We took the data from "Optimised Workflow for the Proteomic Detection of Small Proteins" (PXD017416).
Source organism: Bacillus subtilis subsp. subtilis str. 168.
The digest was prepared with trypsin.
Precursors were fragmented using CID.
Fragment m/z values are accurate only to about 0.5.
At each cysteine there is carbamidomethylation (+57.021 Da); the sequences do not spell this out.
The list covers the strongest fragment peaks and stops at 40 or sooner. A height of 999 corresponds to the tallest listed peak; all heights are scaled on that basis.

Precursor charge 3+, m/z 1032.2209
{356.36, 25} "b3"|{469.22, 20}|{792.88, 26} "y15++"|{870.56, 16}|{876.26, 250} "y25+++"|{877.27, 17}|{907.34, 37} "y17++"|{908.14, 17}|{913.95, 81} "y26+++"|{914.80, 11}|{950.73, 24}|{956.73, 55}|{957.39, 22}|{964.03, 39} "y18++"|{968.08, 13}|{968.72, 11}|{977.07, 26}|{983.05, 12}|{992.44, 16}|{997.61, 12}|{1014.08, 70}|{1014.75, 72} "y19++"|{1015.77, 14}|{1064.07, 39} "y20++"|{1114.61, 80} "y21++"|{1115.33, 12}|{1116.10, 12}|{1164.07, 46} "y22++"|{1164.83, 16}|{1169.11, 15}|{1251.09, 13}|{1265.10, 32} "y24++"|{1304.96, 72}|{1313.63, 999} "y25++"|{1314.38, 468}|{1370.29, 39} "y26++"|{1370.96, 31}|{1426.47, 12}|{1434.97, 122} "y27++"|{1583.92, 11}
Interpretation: LLEIPSDVTVTLNDNN(+0.98)TVAVKGPKGELTR (confidence 35%) / LLEIPSDVTVTLNDN(+0.98)NTVAVKGPKGELTR (confidence 25%) / LLEIPSDVTVTLN(+0.98)DNNTVAVKGPKGELTR (confidence 25%) / other (confidence 15%)
Organism: Bacillus subtilis